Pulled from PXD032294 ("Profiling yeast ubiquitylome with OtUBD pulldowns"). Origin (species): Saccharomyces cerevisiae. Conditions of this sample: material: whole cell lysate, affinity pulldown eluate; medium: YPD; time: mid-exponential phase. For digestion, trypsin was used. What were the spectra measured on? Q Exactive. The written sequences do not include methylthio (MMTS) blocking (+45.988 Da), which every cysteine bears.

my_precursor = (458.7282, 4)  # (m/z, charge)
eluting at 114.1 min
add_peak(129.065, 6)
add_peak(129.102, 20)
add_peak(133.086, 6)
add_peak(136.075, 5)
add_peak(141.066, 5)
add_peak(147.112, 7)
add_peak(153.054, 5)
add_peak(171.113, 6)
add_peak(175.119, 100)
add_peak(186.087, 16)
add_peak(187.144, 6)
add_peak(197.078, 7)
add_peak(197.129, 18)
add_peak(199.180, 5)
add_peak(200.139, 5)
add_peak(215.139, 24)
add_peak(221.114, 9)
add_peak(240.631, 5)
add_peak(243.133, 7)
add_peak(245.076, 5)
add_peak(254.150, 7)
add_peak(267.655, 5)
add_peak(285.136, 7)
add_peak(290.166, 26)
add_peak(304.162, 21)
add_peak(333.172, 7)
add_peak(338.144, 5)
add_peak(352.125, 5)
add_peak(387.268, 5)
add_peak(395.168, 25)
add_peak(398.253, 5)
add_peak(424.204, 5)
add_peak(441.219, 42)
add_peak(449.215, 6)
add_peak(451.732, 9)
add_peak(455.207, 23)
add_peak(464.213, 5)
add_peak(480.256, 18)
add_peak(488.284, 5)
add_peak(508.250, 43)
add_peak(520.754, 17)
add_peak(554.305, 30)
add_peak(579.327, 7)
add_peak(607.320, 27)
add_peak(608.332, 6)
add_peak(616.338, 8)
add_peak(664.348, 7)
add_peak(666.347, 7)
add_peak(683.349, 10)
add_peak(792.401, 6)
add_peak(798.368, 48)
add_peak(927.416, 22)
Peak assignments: [(175.119, "y1"), (798.368, "y6"), (508.250, "b5"), (441.219, "y3"), (554.305, "y4"), (607.320, "b6"), (395.168, "b4"), (215.139, "internal LE-CO"), (455.207, "y7-H2O^2+"), (927.416, "y7"), (304.162, "y2"), (480.256, "a5"), (520.754, "y8^2+"), (186.087, "internal GQ"), (683.349, "y5"), (221.114, "y3^2+"), (579.327, "a6"), (333.172, "y5-H2O^2+"), (664.348, "b7"), (243.133, "internal LE"), (792.401, "b8"), (171.113, "internal GL"), (338.144, "b3"), (464.213, "y7^2+"), (245.076, "internal ED")]
Candidates, best first:
- AEHGLVGQLEDELHER (0.99)
Precursor error: -1.3 ppm | Matched intensity: 72% | Measured neutral mass: 1830.884 Da | Residues whose order the peaks leave open: A1-H3